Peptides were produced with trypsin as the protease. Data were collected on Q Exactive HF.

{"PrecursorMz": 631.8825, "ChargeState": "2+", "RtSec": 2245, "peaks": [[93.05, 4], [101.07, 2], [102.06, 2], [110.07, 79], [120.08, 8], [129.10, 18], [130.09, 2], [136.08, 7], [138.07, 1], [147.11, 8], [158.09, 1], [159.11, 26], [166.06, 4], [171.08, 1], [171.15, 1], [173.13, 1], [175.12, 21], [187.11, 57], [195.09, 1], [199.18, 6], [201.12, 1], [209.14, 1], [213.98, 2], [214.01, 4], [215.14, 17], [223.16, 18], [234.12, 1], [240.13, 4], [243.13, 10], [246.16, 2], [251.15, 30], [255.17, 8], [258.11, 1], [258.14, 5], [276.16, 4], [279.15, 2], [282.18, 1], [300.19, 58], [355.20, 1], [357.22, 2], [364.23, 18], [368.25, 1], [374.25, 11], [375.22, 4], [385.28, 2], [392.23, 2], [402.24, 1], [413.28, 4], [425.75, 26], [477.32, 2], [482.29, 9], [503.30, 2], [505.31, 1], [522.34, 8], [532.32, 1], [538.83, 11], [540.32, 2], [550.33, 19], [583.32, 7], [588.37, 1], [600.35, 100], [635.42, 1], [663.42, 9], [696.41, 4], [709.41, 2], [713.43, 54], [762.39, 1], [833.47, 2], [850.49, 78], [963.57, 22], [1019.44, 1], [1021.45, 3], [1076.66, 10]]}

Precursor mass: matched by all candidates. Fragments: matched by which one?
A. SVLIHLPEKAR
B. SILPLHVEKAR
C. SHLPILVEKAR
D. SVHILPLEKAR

The answer is SVLIHLPEKAR, option A.

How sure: 99%
Peak identities: {"102.06": "imm(E)", "110.07": "imm(H)", "158.09": "y1-NH3", "159.11": "a2", "175.12": "y1", "187.11": "b2", "223.16": "internal-IH-CO", "240.13": "internal-EK-H2O", "246.16": "y2", "251.15": "internal-IH", "258.14": "internal-EK", "282.18": "b3-H2O", "300.19": "b3", "355.20": "internal-PEK", "357.22": "y6++", "364.23": "internal-LIH", "374.25": "y3", "385.28": "a4", "413.28": "b4", "425.75": "y7++", "477.32": "internal-LIHL", "482.29": "y8++", "503.30": "y4", "522.34": "a5", "532.32": "b5-H2O", "538.83": "y9++", "550.33": "b5", "583.32": "y5-NH3", "588.37": "y10++", "600.35": "y5", "635.42": "a6", "663.42": "b6", "713.43": "y6", "833.47": "y7-NH3", "850.49": "y7", "963.57": "y8", "1076.66": "y9"}